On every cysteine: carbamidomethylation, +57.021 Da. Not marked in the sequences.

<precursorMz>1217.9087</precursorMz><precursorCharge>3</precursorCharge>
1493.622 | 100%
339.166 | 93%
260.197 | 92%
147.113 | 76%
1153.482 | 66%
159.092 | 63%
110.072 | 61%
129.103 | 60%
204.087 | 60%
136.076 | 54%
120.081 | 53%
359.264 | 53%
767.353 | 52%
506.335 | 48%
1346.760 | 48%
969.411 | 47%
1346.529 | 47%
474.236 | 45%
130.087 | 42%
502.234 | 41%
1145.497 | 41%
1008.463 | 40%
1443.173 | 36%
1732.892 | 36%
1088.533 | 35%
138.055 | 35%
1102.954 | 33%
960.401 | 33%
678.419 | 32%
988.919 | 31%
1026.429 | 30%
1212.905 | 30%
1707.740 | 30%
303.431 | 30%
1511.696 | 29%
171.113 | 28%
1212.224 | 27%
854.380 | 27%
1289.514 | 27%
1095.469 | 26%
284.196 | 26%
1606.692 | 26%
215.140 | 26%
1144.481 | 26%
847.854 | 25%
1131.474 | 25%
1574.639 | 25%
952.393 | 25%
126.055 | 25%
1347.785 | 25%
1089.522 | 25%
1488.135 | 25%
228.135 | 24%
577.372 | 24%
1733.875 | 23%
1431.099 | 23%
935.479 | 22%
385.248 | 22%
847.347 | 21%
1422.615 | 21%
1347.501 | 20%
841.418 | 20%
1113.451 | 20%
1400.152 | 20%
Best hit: (pyro)-QLNYQHSDGSYSTFGNHGGGNTPGNTWLTAFVLK
Confidence: secure
Mods: cyclisation to pyroglutamate on the N-terminus | Formula: C163H231N45O52 | Explained intensity: 65% | Bond coverage: 20 of 33 | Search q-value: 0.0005 | From protein: Pregnancy zone protein (Pzp, Q61838) | Location: 1027-1060 | Measured neutral mass: 3650.704 Da
Assigned peaks: immonium H (110.072); immonium F (120.081); y_1-H2O (129.103); y_1-NH3 (130.087); immonium Y (136.076); y_1 (147.113); immonium W (159.092); internal LT (215.140); internal LN (228.135); y_2 (260.197); b_3 (339.166); y_3 (359.264); a_4 (474.236); b_4 (502.234); y_4 (506.335); y_5 (577.372); y_6 (678.419); b_6 (767.353); b_7 (854.380); y_18^2 (935.479); b_8-NH3 (952.393); b_17^2 (960.401); b_8 (969.411); b_18^2 (988.919); b_9 (1026.429); b_10-H2O (1095.469); b_21^2 (1102.954); b_10 (1113.451); b_22-H2O^2 (1144.481); b_22^2 (1153.482); precursor-NH3^3 (1212.224); b_12-NH3 (1346.529); y_12 (1346.760); b_27^2 (1431.099); y_28^2 (1443.173); y_29^2 (1511.696); y_17 (1732.892)

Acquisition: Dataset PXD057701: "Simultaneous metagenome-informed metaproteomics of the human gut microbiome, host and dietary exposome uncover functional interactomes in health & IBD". Species in the dataset: Homo sapiens and Mus musculus. The sample was digested using trypsin. Precursors were fragmented using HCD.